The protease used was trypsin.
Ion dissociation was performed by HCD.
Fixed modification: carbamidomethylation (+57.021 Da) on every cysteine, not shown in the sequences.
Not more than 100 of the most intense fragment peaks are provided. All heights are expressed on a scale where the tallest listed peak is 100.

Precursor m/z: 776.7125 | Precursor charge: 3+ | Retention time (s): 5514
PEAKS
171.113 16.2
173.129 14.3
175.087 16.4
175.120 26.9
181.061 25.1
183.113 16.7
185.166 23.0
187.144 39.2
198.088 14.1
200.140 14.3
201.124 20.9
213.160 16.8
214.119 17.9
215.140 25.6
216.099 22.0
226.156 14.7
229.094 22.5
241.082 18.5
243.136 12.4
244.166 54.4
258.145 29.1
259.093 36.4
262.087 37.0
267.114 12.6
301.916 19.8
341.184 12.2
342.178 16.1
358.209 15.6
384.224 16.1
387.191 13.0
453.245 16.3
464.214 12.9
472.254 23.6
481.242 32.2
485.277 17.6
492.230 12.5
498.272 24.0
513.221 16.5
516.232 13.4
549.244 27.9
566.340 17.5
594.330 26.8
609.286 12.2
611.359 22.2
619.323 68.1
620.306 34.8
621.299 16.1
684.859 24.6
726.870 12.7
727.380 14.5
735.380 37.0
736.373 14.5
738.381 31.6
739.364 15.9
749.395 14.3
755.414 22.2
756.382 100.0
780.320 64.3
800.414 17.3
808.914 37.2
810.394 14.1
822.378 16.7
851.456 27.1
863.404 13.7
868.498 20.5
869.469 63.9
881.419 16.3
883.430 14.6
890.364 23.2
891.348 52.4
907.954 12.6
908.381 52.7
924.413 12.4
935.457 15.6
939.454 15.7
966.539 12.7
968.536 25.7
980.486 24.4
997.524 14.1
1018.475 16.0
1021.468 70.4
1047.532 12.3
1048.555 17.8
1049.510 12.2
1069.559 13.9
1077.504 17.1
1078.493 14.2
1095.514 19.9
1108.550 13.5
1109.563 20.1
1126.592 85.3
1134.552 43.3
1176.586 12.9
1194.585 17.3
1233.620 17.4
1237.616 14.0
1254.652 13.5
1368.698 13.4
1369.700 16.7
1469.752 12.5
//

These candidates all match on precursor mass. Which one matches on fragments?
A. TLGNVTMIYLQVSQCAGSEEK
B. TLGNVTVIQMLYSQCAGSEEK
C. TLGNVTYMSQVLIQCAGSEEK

C
Compare the matched b and y ions: 6 for A, 7 for B and 12 for C.

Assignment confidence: secure
Peak identities: 492.230 y4, 549.244 y5, 780.320 y7, 908.381 y8, 1021.468 y9, 1134.552 y10, 1233.620 y11, 215.140 b2, 485.277 b5, 749.395 b7, 1095.514 b10, 1194.585 b11, 258.145 y2-18, 387.191 y3-18, 890.364 y8-18, 891.348 y8-17, 863.404 b8-17, 1077.504 b10-18, 1078.493 b10-17, 1176.586 b11-18, 187.144 a2, 244.166 a3, 198.088 int(AGS-18), 216.099 int(AGS), 384.224 int(LGNV)